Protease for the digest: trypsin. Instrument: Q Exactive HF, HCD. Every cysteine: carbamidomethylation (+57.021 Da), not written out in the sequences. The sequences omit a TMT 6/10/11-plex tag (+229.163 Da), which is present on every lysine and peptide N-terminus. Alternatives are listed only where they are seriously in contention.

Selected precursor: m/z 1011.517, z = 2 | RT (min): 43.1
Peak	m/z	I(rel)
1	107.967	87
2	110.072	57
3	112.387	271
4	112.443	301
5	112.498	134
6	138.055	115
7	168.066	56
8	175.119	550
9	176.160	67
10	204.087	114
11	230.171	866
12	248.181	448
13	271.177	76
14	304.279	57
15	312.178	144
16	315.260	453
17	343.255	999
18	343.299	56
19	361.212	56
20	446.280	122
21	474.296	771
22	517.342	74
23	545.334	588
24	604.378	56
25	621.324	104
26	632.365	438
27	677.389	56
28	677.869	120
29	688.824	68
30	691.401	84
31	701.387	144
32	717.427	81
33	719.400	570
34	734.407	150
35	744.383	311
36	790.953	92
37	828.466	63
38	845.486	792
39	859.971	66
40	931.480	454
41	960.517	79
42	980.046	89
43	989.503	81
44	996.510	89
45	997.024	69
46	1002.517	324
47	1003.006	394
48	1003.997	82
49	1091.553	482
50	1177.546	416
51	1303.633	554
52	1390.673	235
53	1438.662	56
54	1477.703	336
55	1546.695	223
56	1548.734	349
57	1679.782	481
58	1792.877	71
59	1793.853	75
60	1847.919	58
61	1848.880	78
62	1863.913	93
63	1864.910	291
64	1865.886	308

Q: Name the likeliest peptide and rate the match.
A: IMASSPDMDQATVSALR
How sure: 0.99

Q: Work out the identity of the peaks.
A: {"y(1)": 175.12, "y(7)": 717.43, "y(8)": 845.49, "y(9)": 960.52, "y(10)": 1091.55, "y(12)": 1303.63, "y(13)": 1390.67, "y(15)": 1548.73, "y(16)": 1679.78, "b(1)": 343.26, "b(2)": 474.30, "b(3)": 545.33, "b(4)": 632.37, "b(5)": 719.40, "b(7)": 931.48, "b(9)": 1177.55, "b(12)": 1477.70, "b(16)": 1847.92, "y(2)-NH3": 271.18, "y(8)-NH3": 828.47, "b(5)-H2O": 701.39, "a(1)": 315.26, "a(3)": 517.34, "a(5)": 691.40, "precursor-H2O++": 1002.52, "precursor-NH3++": 1003.01, "intact tag": 230.17}

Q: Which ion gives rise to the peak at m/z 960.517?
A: Identity of m/z 960.517: y(9) - the last 9 residues (DQATVSALR), charge 1+.

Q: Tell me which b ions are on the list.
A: b1, b2, b3, b4, b5, b7, b9, b12 and b16.

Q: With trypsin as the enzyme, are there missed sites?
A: No missed cleavages.

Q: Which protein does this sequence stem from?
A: Pyrroline-5-carboxylate reductase (Pycr1, A0ABK0LMJ1), residues 104 to 120.